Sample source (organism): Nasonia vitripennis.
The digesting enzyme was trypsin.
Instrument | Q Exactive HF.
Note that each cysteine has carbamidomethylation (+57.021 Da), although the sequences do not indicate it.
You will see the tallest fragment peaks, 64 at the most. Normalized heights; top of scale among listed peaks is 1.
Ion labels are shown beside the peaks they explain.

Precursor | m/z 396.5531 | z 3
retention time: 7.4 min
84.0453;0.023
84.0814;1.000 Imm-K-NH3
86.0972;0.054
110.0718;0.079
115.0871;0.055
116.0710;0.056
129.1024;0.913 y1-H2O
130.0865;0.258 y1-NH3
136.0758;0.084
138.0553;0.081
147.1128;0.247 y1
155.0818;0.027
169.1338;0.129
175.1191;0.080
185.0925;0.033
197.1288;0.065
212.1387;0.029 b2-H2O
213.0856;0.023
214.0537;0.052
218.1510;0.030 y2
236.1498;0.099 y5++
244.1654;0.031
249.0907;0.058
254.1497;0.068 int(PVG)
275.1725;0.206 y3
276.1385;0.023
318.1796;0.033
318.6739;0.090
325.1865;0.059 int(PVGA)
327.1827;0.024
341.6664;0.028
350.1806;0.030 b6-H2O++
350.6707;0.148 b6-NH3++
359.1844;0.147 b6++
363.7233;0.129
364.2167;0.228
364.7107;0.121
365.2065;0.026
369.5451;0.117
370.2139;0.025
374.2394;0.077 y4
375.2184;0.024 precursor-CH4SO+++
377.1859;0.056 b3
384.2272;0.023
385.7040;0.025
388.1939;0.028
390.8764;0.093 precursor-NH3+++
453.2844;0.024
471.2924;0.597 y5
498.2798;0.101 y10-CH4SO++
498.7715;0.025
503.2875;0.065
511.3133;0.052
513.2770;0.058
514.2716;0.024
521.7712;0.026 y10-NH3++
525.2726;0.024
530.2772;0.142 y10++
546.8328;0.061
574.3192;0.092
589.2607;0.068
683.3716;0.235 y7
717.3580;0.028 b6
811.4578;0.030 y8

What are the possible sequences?
KTM[+15.9949]KPDPVGAK (prob. 0.99)

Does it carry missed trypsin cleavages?
The chain stayed uncut after K1, which makes 1.

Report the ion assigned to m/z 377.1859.
m/z 377.1859: b3, the first 3 residues (KTM), charge 1+.

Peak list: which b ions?
b3 and b6.

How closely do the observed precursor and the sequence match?
m/z calculated: 396.5533. Resulting error: -0.4 ppm.